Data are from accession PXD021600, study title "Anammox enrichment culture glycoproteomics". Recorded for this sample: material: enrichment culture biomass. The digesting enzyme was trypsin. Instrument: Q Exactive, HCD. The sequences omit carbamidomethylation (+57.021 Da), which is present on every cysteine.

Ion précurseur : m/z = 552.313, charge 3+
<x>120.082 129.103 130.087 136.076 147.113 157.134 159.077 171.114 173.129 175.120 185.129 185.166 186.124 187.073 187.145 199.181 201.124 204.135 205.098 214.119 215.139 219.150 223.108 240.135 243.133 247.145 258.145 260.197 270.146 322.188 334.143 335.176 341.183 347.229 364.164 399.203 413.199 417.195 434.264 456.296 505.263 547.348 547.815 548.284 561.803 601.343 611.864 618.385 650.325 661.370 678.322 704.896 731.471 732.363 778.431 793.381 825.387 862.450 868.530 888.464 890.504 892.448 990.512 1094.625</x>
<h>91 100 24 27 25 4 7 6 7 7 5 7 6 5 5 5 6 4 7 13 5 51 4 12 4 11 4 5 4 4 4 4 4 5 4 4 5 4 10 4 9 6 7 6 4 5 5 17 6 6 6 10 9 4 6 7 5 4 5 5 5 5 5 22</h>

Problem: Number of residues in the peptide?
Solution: 15 amino acid residues.

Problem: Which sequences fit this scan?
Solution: VFGEKPEHLAISSIK
ID confidence: 99%
Runners-up: none found

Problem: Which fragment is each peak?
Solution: 129.103 = y1-18; 120.082 = imm(F); 219.150 = a2; 147.113 = y1; 130.087 = y1-17; 1094.625 = y10; 618.385 = y6; 240.135 = internal EK-18; 247.145 = b2; 434.264 = y4; 704.896 = y13^2; 731.471 = y7; 173.129 = internal IS-28; 547.815 = y10^2; 159.077 = internal GE-28; 205.098 = internal FG; 661.370 = internal PEHLAI; 778.431 = y14^2; 548.284 = internal PEHLA; 547.348 = y5; 201.124 = internal IS; 347.229 = y3; 611.864 = y11^2; 187.073 = internal GE; 868.530 = y8; 260.197 = y2; 185.129 = internal LA; 364.164 = internal PEH; 157.134 = internal LA-28; 334.143 = internal FGE; 322.188 = internal HLA; 258.145 = internal EK

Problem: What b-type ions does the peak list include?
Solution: b2.

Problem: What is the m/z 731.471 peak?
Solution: m/z 731.471 is assigned as y7, that is, the last 7 residues (LAISSIK), charge 1+.